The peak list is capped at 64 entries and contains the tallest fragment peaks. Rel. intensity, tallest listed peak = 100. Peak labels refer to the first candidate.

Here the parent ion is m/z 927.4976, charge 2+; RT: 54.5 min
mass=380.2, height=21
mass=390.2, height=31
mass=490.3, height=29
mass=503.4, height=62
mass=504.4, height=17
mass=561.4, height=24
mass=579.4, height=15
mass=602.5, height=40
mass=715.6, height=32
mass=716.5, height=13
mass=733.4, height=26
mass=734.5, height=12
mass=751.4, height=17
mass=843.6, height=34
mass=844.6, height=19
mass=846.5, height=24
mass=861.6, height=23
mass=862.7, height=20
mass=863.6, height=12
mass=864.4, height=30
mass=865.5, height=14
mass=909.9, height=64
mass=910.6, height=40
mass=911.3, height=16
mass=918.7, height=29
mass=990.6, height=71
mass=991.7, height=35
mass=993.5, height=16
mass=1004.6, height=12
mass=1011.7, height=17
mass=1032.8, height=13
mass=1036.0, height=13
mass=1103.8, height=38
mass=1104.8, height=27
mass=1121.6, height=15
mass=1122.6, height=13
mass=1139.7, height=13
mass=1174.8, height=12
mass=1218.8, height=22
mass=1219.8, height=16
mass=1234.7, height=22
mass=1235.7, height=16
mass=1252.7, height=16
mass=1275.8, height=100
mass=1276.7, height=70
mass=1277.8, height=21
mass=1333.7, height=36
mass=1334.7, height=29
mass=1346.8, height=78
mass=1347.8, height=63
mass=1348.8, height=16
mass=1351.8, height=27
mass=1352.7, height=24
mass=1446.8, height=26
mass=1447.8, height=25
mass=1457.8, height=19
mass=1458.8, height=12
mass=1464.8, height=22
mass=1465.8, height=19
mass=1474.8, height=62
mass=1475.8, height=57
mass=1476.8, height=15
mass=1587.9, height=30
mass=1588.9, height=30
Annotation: y3 +SQR at 390.2 | y4 +L at 503.4 | y5 +V at 602.5 | y6 +L at 715.6 | y7 +Q at 843.6 | y8 +F at 990.6 | y9 +I at 1103.8 | y10 +D at 1218.8 | y11 +G at 1275.8 | y12 +A at 1346.8 | y13 +Q at 1474.8 | y14 +I at 1587.9 | b3 +EHI at 380.2 | b5 +QA at 579.4 | b7 +GD at 751.4 | b8 +I at 864.4 | b9 +F at 1011.7 | b10 +Q at 1139.7 | b11 +L at 1252.7 | b12 +V at 1351.8 | b13 +L at 1464.8 | y13-NH3 at 1457.8 | b4-H2O at 490.3 | b5-H2O at 561.4 | b7-H2O at 733.4 | b8-H2O at 846.5 | b9-H2O at 993.5 | b10-H2O at 1121.6 | b11-H2O at 1234.7 | b12-H2O at 1333.7 | b13-H2O at 1446.8 | prec-H2O²⁺ at 918.7 | y4 isotope at 504.4 | y6 isotope at 716.5 | y7 isotope at 844.6 | b8 isotope at 865.5 | y8 isotope at 991.7 | y9 isotope at 1104.8 | y10 isotope at 1219.8 | y11 isotope at 1276.7 | y12 isotope at 1347.8 | b12 isotope at 1352.7 | y13-NH3 isotope at 1458.8 | b13 isotope at 1465.8 | y13 isotope at 1475.8 | y14 isotope at 1588.9
Possible sequences:
* EHIQAGDIFQLVLSQR | 0.99
Modifications: none; Precursor error: +0.6 ppm; Bonds covered: 12 of 15; Taxon: Chlamydomonas reinhardtii

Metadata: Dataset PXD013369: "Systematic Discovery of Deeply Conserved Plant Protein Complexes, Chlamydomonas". Sample from Chlamydomonas reinhardtii. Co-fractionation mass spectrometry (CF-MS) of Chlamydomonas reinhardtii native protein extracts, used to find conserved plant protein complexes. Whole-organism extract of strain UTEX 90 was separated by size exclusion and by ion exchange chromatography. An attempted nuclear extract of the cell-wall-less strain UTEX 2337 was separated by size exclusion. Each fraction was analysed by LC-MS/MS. Conditions of this sample: run type: fraction series; material: whole cells; fraction: 50. The peptides result from digestion with trypsin. Fragmentation was carried out by CID. Fragment masses are of low resolution, good to about 0.5 m/z.